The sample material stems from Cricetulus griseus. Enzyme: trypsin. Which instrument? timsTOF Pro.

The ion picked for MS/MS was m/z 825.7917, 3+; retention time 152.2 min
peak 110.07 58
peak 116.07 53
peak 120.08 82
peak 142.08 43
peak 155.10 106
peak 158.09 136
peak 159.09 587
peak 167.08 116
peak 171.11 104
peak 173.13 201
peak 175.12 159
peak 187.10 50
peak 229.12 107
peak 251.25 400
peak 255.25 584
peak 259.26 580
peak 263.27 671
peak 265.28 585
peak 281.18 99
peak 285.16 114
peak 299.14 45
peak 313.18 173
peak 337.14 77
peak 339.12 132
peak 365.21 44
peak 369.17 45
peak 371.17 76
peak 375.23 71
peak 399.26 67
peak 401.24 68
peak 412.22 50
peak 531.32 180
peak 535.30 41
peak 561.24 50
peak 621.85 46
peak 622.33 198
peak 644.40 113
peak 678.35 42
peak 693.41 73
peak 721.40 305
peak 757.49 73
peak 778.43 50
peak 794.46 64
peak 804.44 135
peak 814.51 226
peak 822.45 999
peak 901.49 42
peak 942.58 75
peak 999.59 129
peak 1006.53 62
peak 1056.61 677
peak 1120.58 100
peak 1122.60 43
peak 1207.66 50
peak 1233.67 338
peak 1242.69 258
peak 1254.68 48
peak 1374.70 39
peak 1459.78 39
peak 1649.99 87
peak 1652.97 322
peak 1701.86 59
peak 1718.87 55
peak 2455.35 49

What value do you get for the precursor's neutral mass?
2474.353 Da, where the mass equals 3 times (m/z − 1.00728).

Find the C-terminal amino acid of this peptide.
Arginine (R)

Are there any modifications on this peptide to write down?
Yes, it bears a TMTpro tag on the N-terminus.

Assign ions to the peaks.
175.12 y1+ +R | 375.23 y3+ +SI | 531.32 y5+ +GV | 644.40 y6+ +L | 757.49 y7+ +L | 814.51 y8+ +G | 942.58 y9+ +Q | 999.59 y10+ +G | 1056.61 y11+ +G | 1242.69 y12+ +W | 621.85 y12++ | 535.30 b2+ +[+304.2071]-ET | 622.33 b3+ +S | 721.40 b4+ +V | 822.45 b5+ +T | 1006.53 b7+ +PS | 1120.58 b8+ +N | 1233.67 b9+ +L | 1718.87 b14+ | 158.09 y1-NH3+ | 804.44 b5-H2O+ | 901.49 b6-H2O+ | 1701.86 b14-NH3+ | 693.41 a4+ | 794.46 a5+ | 412.22 internal PSNL | 159.09 W immonium

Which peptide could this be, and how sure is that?
[+304.2071]-ETSVTPSNLWGGQGLLGVSIR (prob. 0.99)

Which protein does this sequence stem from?
Golgi reassembly stacking protein 2 (Gorasp2, A0A8C2M449), residues 81 to 101.

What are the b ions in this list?
b2, b3, b4, b5, b7, b8, b9 and b14.